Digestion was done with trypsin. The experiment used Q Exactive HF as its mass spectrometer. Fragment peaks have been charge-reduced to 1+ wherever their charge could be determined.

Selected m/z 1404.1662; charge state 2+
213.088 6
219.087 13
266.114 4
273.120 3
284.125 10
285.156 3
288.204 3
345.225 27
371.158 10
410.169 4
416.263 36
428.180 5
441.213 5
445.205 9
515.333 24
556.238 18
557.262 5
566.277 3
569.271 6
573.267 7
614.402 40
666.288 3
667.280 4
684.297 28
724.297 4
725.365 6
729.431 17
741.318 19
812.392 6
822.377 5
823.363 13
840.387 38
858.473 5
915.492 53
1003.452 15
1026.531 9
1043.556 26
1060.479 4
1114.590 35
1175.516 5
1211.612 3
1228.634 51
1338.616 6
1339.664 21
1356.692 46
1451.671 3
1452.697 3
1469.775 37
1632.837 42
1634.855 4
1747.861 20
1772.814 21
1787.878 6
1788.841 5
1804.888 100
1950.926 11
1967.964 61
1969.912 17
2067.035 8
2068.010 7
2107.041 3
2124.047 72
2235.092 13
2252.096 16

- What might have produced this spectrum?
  {"DPASGQQGVYGDYLQNAQGEDVVAGIR": "99%"}

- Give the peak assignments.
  {"b2": 213.088, "b3-H2O": 266.114, "int SGQ": 273.120, "b3": 284.125, "int QGV": 285.156, "y2": 288.204, "y3": 345.225, "b4": 371.158, "b5-H2O": 410.169, "y4": 416.263, "b5": 428.180, "int PASGQ": 441.213, "y5": 515.333, "b6": 556.238, "int PASGQQ": 569.271, "y6": 614.402, "b7-H2O": 666.288, "b7": 684.297, "b8-NH3": 724.297, "y7": 729.431, "b8": 741.318, "a9": 812.392, "b9-H2O": 822.377, "b9-NH3": 823.363, "b9": 840.387, "y8": 858.473, "y9": 915.492, "b10": 1003.452, "y10-NH3": 1026.531, "y10": 1043.556, "b11": 1060.479, "y11": 1114.590, "y12-NH3": 1211.612, "y12": 1228.634, "y13-NH3": 1339.664, "y13": 1356.692, "y14": 1469.775, "y15": 1632.837, "y16": 1747.861, "y17-NH3": 1787.878, "y17": 1804.888, "y18-NH3": 1950.926, "y18": 1967.964, "y19": 2067.035, "y20": 2124.047, "y21-NH3": 2235.092, "y21": 2252.096}